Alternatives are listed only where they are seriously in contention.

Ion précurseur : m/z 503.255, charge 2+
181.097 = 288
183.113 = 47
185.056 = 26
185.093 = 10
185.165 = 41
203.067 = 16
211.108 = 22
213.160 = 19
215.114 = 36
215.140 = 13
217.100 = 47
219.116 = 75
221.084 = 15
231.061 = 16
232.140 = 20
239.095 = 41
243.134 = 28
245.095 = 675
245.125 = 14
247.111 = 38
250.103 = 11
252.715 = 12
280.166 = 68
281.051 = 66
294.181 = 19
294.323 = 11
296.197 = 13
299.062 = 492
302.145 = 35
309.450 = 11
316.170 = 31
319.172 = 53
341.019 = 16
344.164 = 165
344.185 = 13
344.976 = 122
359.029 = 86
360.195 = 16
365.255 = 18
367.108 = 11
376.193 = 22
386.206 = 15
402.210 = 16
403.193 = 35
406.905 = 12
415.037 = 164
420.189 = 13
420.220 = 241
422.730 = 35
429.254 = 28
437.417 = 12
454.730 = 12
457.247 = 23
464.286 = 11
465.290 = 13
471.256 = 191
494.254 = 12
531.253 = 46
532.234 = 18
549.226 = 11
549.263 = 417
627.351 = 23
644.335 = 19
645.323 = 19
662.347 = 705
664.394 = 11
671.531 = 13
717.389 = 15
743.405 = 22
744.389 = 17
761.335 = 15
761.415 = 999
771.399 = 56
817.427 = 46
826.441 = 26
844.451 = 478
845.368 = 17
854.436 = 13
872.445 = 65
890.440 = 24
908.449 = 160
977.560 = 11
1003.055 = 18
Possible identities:
1. PM[Oxidation]VIETSGR [0.99]
Calculated monoisotopic mass: 1004.4961 Da
Explained intensity: 75%
Cleavages seen: 7 of 8
From protein: ATP-dependent Clp protease proteolytic subunit (clpP, Q8KC73)
Residues: 30-38
Species: Chlorobaculum tepidum
Neutral mass: 1004.495 Da
Peptide ends: one end was not made by the enzyme
Stretches of unproven order: G8-R9
Peak labels:
m/z 181.097: b(2)-CH4SO
m/z 185.165: int VI-CO
m/z 213.160: int VI
m/z 215.114: y(2)-NH3
m/z 215.140: int IE-CO
m/z 217.100: a(2)
m/z 219.116: int M[Oxidation]V-CO
m/z 232.140: y(2)
m/z 243.134: int IE
m/z 245.095: b(2)
m/z 247.111: int M[Oxidation]V
m/z 280.166: b(3)-CH4SO
m/z 302.145: y(3)-NH3
m/z 316.170: a(3)
m/z 319.172: y(3)
m/z 344.164: b(3)
m/z 360.195: int M[Oxidation]VI
m/z 402.210: y(4)-H2O
m/z 403.193: y(4)-NH3
m/z 420.220: y(4)
m/z 422.730: y(8)-CH4SO++
m/z 429.254: a(4)
m/z 454.730: y(8)++
m/z 457.247: b(4)
m/z 471.256: precursor-CH4SO++
m/z 494.254: precursor-H2O++
m/z 531.253: y(5)-H2O
m/z 532.234: y(5)-NH3
m/z 549.263: y(5)
m/z 644.335: y(6)-H2O
m/z 645.323: y(6)-NH3
m/z 662.347: y(6)
m/z 743.405: y(7)-H2O
m/z 744.389: y(7)-NH3
m/z 761.415: y(7)
m/z 844.451: y(8)-CH4SO
m/z 890.440: y(8)-H2O
m/z 908.449: y(8)

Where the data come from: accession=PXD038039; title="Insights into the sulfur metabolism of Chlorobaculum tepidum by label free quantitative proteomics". Sample organism: Chlorobaculum tepidum TLS. Experimental condition: material: whole cell lysate; time: 40 hours post incubation. Proteins were cut into peptides with trypsin. Tandem mass spectra were obtained by HCD.